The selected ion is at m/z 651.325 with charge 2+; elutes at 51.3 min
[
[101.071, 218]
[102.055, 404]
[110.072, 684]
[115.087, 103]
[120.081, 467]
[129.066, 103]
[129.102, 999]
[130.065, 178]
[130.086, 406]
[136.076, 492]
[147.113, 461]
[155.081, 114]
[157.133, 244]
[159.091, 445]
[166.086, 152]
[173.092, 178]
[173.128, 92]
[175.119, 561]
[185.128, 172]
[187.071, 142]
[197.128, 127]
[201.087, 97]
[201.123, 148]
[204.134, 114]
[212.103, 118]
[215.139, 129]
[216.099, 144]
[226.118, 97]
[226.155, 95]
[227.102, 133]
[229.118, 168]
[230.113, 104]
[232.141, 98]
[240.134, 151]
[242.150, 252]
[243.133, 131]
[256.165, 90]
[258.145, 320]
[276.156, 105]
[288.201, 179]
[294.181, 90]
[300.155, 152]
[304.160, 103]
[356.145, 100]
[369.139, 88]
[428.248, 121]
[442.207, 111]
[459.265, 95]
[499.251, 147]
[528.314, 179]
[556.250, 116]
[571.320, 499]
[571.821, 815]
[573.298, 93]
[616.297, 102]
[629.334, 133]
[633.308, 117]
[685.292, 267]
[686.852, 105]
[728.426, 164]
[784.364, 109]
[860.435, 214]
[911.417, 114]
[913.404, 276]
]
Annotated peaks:
  147.11 y1+ +K
  276.16 y2+ +E
  860.44 y7+
  499.25 y8++ +H
  442.21 b3+ +[Formyl]-LYH
  556.25 b4+ +N
  685.29 b5+ +E
  784.36 b6+ +V
  913.40 b7+ +E
  129.10 y1-H2O+
  130.09 y1-NH3+
  258.15 y2-H2O+
  102.06 immonium E
  110.07 immonium H
  136.08 immonium Y
Leading candidate: [Formyl]-LYHNEVEIEK (favoured, 80%)

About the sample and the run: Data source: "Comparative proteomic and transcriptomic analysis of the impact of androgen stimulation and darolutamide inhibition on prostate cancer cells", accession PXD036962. Sample from Homo sapiens. Recorded for this sample: strain: VCaP; material: prostate cancer cell line. Enzyme: trypsin. Instrument used: Q Exactive Plus. Fragmentation used: HCD.